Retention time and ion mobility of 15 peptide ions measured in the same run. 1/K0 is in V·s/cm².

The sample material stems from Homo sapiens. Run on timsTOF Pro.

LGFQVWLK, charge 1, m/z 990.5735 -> 1/K0 1.189, RT 72.0 min
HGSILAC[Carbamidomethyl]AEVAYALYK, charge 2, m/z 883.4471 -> 1/K0 1.109, RT 68.8 min
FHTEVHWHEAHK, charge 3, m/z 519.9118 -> 1/K0 0.792, RT 18.2 min
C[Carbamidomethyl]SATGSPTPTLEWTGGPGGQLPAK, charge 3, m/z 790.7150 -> 1/K0 0.938, RT 63.1 min
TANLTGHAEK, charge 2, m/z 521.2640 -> 1/K0 0.864, RT 0.8 min
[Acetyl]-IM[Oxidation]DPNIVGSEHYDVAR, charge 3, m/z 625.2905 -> 1/K0 0.892, RT 43.7 min
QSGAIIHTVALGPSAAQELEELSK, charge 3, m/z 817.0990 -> 1/K0 0.977, RT 77.1 min
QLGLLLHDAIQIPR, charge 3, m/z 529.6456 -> 1/K0 0.803, RT 73.9 min
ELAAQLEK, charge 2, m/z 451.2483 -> 1/K0 0.816, RT 29.8 min
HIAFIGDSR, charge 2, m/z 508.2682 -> 1/K0 0.860, RT 33.8 min
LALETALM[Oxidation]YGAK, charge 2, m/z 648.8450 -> 1/K0 1.017, RT 60.5 min
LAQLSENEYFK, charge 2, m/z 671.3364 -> 1/K0 0.970, RT 50.8 min
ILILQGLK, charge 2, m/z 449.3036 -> 1/K0 0.813, RT 63.0 min
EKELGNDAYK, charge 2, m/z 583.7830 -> 1/K0 0.895, RT 15.7 min
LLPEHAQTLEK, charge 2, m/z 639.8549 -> 1/K0 0.977, RT 30.3 min